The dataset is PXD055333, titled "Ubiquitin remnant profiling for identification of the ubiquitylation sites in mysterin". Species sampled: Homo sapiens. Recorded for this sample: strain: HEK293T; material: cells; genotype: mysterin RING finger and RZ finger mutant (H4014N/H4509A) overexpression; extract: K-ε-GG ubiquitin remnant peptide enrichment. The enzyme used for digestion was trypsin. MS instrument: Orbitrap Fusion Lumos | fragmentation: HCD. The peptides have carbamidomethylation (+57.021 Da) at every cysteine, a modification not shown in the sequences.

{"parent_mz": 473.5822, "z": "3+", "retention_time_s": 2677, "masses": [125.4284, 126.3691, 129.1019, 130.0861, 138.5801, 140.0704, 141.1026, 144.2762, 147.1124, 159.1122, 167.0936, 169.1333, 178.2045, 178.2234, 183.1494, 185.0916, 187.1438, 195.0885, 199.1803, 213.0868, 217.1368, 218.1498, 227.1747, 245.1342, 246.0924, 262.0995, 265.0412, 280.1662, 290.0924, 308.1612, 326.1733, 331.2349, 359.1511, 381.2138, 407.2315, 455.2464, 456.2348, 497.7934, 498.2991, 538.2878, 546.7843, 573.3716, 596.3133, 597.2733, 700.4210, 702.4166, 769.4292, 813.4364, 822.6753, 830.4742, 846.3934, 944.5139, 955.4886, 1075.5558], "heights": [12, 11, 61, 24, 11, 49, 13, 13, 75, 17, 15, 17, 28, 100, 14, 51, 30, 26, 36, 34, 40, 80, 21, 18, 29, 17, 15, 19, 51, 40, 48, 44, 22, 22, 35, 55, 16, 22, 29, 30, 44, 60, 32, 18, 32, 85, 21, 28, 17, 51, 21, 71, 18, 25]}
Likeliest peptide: ETIMNQEK(+114.04)LAK
Reliability: 0.99
Modified residues: a diglycine remnant of ubiquitin on K8 | Matched intensity: 41% | Bonds covered: 8 of 10 | Precursor neutral mass: 1417.725 Da
Assigned peaks:
129.1019  y1-H2O
130.0861  y1-NH3
147.1124  y1
213.0868  b2-H2O
218.1498  y2
326.1733  b3-H2O
331.2349  y3
407.2315  y6-NH3++
538.2878  y8++
573.3716  y4
702.4166  y5
813.4364  y6-NH3
830.4742  y6
944.5139  y7
1075.5558  y8